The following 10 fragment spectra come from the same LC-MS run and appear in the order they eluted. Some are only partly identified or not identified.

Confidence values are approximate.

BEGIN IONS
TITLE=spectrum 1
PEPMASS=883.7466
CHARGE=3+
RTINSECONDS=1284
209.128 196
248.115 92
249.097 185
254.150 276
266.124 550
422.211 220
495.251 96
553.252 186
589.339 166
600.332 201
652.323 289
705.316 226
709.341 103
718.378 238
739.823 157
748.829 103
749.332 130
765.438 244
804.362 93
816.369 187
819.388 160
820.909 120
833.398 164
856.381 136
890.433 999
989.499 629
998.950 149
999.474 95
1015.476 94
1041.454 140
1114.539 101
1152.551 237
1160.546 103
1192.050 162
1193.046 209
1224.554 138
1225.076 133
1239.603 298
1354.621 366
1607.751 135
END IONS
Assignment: HQGVMVGMGQKDC[+125.0477]YVGDEAQSKR as its M+1 isotope [0.99]
PTMs: N-ethylmaleimide on C13 | Cleavages seen: 11 of 22 | Source protein: Similar to cytoplasmic beta-actin (Predicted) (Actbl2, A6I5M8)
Peak annotations: 248.12 b2-H2O | 249.10 b2-NH3 | 266.12 b2 | 422.21 b4 | 495.25 y9++ | 553.25 b5 | 589.34 y5 | 652.32 b6 | 709.34 b7 | 718.38 y6 | 739.82 b13-H2O++ | 748.83 b13++ | 749.33 b13++ isotope | 816.37 y7-NH3 | 833.40 y7 | 890.43 y8 | 989.50 y9 | 998.95 y17++ | 1152.55 y10 | 1192.05 y21++

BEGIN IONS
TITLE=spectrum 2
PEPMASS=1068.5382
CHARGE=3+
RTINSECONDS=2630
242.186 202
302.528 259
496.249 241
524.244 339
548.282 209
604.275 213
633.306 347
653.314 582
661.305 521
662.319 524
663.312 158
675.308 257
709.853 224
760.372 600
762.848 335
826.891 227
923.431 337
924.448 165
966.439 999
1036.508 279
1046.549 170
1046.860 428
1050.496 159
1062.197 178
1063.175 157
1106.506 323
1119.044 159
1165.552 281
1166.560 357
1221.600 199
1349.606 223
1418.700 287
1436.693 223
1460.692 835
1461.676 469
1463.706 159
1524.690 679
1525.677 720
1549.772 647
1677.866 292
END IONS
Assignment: ALSDHHVYLEGTLLKPNM[+15.9949]VTPGHAC[+125.0477]TQK as its M+2 isotope [0.98]
PTMs: oxidation on M18 and N-ethylmaleimide on C25 | Cleavages seen: 14 of 27
Peak annotations: 242.19 int(LK) | 496.25 a5 | 524.24 b5 | 604.28 y4 | 633.31 a6 | 653.31 b12-H2O++ | 661.31 b6 | 662.32 b12++ | 675.31 y5 | 709.85 b13-H2O++ | 760.37 b7 | 762.85 y13++ | 826.89 y14++ | 923.43 b8 | 966.44 y8 | 1036.51 b9 | 1062.20 parent-NH3+++ | 1165.55 b10 | 1166.56 y10 | 1221.60 y21++ | 1418.70 b13-H2O | 1436.69 b13 | 1460.69 y13-CH4SO | 1524.69 y13 | 1549.77 b14 | 1677.87 b15

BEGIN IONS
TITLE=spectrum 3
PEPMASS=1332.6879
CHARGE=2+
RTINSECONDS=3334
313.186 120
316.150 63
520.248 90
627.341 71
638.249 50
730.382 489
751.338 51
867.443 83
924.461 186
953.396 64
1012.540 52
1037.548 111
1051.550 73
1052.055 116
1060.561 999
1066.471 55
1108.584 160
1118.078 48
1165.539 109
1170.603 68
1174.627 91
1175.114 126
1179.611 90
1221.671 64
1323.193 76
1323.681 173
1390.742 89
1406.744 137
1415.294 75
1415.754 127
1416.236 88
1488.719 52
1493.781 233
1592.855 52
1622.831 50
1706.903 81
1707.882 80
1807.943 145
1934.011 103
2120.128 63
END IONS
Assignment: SLDLDPSKTNVSGGAIALGHPLGGSGSR as its M+1 isotope [0.99]
PTMs: none | Cleavages seen: 15 of 27 | Source protein: 3-ketoacyl-CoA thiolase, mitochondrial (Acaa2, P13437)
Peak annotations: 313.19 int(PSK) | 316.15 b3 | 520.25 y6 | 730.38 y8 | 867.44 y9 | 924.46 y10 | 1037.55 y11 | 1051.55 y23-H2O++ | 1052.06 y23-NH3++ | 1060.56 y23++ | 1108.58 y12 | 1118.08 y24++ | 1170.60 b11 | 1174.63 y25++ | 1221.67 y13 | 1323.19 parent-H2O++ | 1323.68 parent-NH3++ | 1406.74 y16 | 1493.78 y17 | 1592.86 y18 | 1706.90 y19 | 1807.94 y20 | 1934.01 b20 | 2120.13 y23

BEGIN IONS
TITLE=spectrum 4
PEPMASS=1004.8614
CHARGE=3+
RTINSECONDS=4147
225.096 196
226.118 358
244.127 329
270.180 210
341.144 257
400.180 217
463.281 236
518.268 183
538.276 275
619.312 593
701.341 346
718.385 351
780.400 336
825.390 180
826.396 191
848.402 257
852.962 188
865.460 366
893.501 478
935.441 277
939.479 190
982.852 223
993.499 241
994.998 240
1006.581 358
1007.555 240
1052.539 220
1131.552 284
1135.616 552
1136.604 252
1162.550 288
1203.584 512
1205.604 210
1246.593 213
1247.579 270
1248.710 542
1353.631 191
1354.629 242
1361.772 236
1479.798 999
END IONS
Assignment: VIGMHYFSPVDKM[+15.9949]QLLEIITTDKTSK as its M+2 isotope [0.99]
PTMs: oxidation on M13 | Cleavages seen: 14 of 25 | Source protein: Trifunctional enzyme subunit alpha, mitochondrial (Hadha, Q64428)
Peak annotations: 270.18 b3 | 463.28 y4 | 538.28 b5 | 701.34 b6 | 780.40 y7 | 825.39 b14++ | 848.40 b7 | 893.50 y8 | 935.44 b8 | 982.85 parent-CH4SO+++ | 1006.58 y9 | 1131.55 b10 | 1135.62 y10 | 1246.59 b11 | 1248.71 y11 | 1361.77 y12

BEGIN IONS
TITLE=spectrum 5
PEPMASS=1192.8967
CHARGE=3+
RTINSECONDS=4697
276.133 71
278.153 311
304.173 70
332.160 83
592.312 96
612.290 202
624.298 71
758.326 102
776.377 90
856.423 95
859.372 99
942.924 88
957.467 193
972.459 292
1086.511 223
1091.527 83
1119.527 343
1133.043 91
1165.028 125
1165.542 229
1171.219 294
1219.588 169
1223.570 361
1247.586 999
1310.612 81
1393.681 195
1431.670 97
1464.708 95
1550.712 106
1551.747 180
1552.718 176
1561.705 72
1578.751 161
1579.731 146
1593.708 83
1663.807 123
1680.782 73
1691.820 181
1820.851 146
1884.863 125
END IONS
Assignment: FRC[+125.0477]PETLFQPSFIGM[+15.9949]ESAGIHETTYNSIMK as its M+1 isotope [0.99]
PTMs: N-ethylmaleimide on C3 and oxidation on M15 | Cleavages seen: 19 of 29
Peak annotations: 276.13 int(FQ) | 278.15 y2 | 304.17 b2 | 332.16 int(PSF) | 592.31 y5 | 612.29 y10++ | 624.30 b9++ | 758.33 b5 | 776.38 y14++ | 856.42 y7 | 859.37 b6 | 942.92 y17++ | 957.47 y8 | 972.46 b7 | 1086.51 y9 | 1091.53 a8 | 1119.53 b8 | 1171.22 parent-CH4SO+++ | 1219.59 a9 | 1223.57 y10 | 1247.59 b9 | 1393.68 y12 | 1431.67 b11 | 1464.71 y13 | 1551.75 y14 | 1561.71 b12-NH3 | 1578.75 b12 | 1680.78 y15 | 1691.82 b13 | 1820.85 y17-CH4SO | 1884.86 y17

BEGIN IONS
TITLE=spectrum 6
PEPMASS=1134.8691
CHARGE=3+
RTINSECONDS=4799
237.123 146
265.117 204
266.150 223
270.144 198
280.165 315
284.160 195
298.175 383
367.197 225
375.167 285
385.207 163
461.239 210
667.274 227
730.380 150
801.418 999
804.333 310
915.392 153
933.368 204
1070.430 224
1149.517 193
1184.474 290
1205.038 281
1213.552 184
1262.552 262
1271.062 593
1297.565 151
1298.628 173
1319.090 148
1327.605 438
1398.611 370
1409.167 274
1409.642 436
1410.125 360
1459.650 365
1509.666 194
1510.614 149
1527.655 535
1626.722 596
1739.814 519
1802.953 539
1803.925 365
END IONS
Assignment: LSSPVTYIDQTDDNIIVETLNHEHYEC[+125.0477]K as its M+1 isotope [0.99]
PTMs: N-ethylmaleimide on C27 | Cleavages seen: 17 of 27 | Source protein: Amine oxidase [flavin-containing] A (Maoa, P21396)
Peak annotations: 237.12 int(TY-CO) | 265.12 int(TY) | 266.15 int(SPV-H2O) | 270.14 b3-H2O | 280.17 int(PVT-H2O) | 284.16 int(SPV) | 298.18 int(PVT) | 367.20 b4-H2O | 375.17 y2 | 385.21 b4 | 461.24 int(PVTY) | 667.27 y4 | 730.38 b7-H2O | 804.33 y5 | 933.37 y6 | 1070.43 y7 | 1149.52 y18++ | 1184.47 y8 | 1205.04 y19-NH3++ | 1213.55 y19++ | 1262.55 y20-NH3++ | 1271.06 y20++ | 1297.57 y9 | 1319.09 y21-NH3++ | 1327.61 y21++ | 1398.61 y10 | 1459.65 y23++ | 1510.61 y11-NH3 | 1527.66 y11 | 1626.72 y12 | 1739.81 y13

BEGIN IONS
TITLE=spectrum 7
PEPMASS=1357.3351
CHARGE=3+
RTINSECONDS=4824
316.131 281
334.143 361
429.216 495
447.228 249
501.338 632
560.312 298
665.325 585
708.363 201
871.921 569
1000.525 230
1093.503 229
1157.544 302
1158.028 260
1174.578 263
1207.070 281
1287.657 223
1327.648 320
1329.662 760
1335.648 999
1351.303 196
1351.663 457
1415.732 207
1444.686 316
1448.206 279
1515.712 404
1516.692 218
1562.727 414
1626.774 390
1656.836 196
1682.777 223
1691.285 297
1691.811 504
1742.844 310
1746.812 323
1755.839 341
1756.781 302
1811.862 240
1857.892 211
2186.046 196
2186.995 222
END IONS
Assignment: M[+15.9949]VSLLQEKNDLQLQVQAEQDNLADAEERC[+125.0477]DQLIK as its M+1 isotope [0.98]
PTMs: oxidation on M1 and N-ethylmaleimide on C29 | Cleavages seen: 19 of 33
Peak annotations: 316.13 b3-H2O | 334.14 b3 | 429.22 b4-H2O | 447.23 b4 | 501.34 y4 | 560.31 b5 | 665.33 y10++ | 708.36 b12++ | 871.92 y14++ | 1000.53 y7 | 1093.50 y18++ | 1157.54 y19++ | 1174.58 b10 | 1207.07 y20++ | 1287.66 b11 | 1327.65 y22++ | 1329.66 y10 | 1351.30 parent-NH3+++ | 1415.73 b12 | 1444.69 y11 | 1448.21 y24++ | 1515.71 y12 | 1562.73 y26++ | 1626.77 y27++ | 1656.84 b14 | 1682.78 y28-NH3++ | 1691.29 y28++ | 1742.84 y14 | 1746.81 y29-NH3++ | 1811.86 y30++ | 1857.89 y15 | 2186.05 y18

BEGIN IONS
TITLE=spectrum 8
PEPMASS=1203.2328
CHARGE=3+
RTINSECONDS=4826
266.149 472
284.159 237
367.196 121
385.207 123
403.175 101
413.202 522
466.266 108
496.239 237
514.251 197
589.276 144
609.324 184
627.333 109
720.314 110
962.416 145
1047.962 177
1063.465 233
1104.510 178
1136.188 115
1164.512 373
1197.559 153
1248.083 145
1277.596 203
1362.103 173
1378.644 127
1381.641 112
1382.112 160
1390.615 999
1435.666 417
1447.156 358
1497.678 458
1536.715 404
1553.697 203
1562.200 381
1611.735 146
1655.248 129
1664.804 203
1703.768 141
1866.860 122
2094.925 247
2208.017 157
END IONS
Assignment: SLPSVETLGC[+125.0477]TSVIC[+125.0477]SDKTGTLTTNQMSVC[+125.0477]R as its M+1 isotope [0.99]
PTMs: N-ethylmaleimide on C10, N-ethylmaleimide on C15 and N-ethylmaleimide on C30 | Cleavages seen: 24 of 30
Peak annotations: 266.15 int(PSV-H2O) | 284.16 int(PSV) | 367.20 b4-H2O | 385.21 b4 | 403.18 y2 | 413.20 int(PSVE) | 466.27 b5-H2O | 514.25 int(PSVET) | 589.28 y4 | 627.33 int(PSVETL) | 720.31 y5 | 962.42 y7 | 1047.96 y17++ | 1063.47 y8 | 1104.51 y18++ | 1136.19 y29+++ | 1164.51 y9 | 1197.56 y20++ | 1248.08 y21++ | 1277.60 y10 | 1362.10 y22++ | 1378.64 y11 | 1382.11 y23-NH3++ | 1390.62 y23++ | 1435.67 y12 | 1447.16 y24++ | 1497.68 y25++ | 1536.72 y13 | 1553.70 y26-NH3++ | 1562.20 y26++ | 1611.74 y27++ | 1655.25 y28++ | 1664.80 y14 | 1703.77 y29++ | 1866.86 y16 | 2094.93 y17 | 2208.02 y18

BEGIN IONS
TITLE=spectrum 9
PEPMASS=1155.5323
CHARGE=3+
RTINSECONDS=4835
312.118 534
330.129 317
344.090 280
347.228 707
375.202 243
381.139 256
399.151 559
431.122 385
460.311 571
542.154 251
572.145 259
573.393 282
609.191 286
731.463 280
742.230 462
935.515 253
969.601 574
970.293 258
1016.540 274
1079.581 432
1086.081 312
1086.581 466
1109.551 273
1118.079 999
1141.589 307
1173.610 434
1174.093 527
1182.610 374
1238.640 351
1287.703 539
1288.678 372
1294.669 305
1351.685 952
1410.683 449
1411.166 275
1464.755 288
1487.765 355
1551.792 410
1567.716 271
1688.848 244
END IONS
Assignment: EAESC[+125.0477]DC[+125.0477]LQGFQLTHSLGGGTGSGM[+15.9949]GTLLISK as its M+1 isotope [0.85]
PTMs: N-ethylmaleimide on C5, N-ethylmaleimide on C7 and oxidation on M25 | Cleavages seen: 14 of 31
Peak annotations: 312.12 b3-H2O | 330.13 b3 | 344.09 int(C[+125.0477]D) | 347.23 y3 | 399.15 b4-H2O | 431.12 int(SC[+125.0477]D) | 460.31 y4 | 572.15 int(C[+125.0477]DC[+125.0477]) | 573.39 y5 | 731.46 y7 | 742.23 b6-H2O | 935.52 y9 | 970.29 b7-H2O | 1079.58 y11 | 1109.55 y23-NH3++ | 1118.08 y23++ | 1173.61 y24-NH3++ | 1238.64 y25++ | 1294.67 y14 | 1351.69 y15 | 1464.76 y16 | 1551.79 y17 | 1567.72 y29++ | 1688.85 y18

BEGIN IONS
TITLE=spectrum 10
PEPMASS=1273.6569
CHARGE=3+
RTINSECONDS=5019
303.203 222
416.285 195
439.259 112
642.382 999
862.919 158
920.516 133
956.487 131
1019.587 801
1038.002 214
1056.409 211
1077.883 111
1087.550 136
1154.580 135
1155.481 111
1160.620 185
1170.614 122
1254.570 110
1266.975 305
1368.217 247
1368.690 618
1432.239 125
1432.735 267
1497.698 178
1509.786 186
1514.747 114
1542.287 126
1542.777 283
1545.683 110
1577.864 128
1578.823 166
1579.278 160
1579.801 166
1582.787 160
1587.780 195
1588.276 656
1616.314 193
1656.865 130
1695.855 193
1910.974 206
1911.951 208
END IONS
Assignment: ELLTEFGYKGEETPVIVGSALC[+125.0477]ALEQRDPELGVK as its M+3 isotope [0.65]; or ELLTEFGYKGEETPVIVGSALC[+125.0477]ALEQ[+0.9840]RDPELGVK as its M+2 isotope [0.25]
Deamidation and a 13C precursor both add about 1 Da.
Peak annotations for the first candidate: 303.20 y3 | 416.29 y4 | 439.26 b4-H2O | 642.38 y6 | 1170.61 y10 | 1266.98 parent-NH3+++ | 1368.22 y25++ | 1432.24 y26++ | 1432.74 y26++ isotope | 1497.70 b13 | 1542.29 y28++ | 1542.78 y28++ isotope | 1579.28 b28-NH3++ | 1582.79 y13 | 1587.78 b28++ | 1588.28 b28++ isotope | 1695.86 y14 | 1910.97 y17

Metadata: The sample originates from Rattus norvegicus. Experimental condition: material: cardiac mitochondria; treatment: ex vivo ischemia-reperfusion; medium: hyperglycemic Krebs-Henseleit buffer. Enzymatic digestion was performed using trypsin. Instrument of acquisition: Q Exactive HF.